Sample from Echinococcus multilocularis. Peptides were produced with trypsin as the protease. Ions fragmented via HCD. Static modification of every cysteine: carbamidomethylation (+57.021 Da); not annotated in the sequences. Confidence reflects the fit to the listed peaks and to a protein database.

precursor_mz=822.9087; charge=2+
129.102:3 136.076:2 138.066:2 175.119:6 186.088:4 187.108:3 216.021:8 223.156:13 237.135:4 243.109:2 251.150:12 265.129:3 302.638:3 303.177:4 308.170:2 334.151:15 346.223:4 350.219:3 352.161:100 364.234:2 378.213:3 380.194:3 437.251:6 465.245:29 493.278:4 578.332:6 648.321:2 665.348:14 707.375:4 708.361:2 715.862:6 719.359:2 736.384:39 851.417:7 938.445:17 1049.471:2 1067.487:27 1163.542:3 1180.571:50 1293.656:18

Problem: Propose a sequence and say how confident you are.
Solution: DVHIIESDAPQHQR
Certainty: 99%

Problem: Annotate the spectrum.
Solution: y1 (175.12), a2 (187.11), internal HI-CO (223.16), internal VH (237.14), internal HI (251.15), y2 (303.18), b3-H2O (334.15), internal VHI (350.22), b3 (352.16), internal HII (364.23), a4 (437.25), b4 (465.25), internal HIIE (493.28), b5 (578.33), y5-NH3 (648.32), y5 (665.35), b6 (707.38), y12++ (715.86), y6-NH3 (719.36), y6 (736.38), y7 (851.42), y8 (938.45), y9-H2O (1049.47), y9 (1067.49), y10-NH3 (1163.54), y10 (1180.57), y11 (1293.66)

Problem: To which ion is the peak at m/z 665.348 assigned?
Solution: It is y5 at m/z 665.348: the last 5 residues (PQHQR), charge 1+.

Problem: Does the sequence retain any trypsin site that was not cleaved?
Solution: It has none.

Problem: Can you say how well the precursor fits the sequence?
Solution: The calculated value is m/z 822.9081, and the resulting error is +0.8 ppm.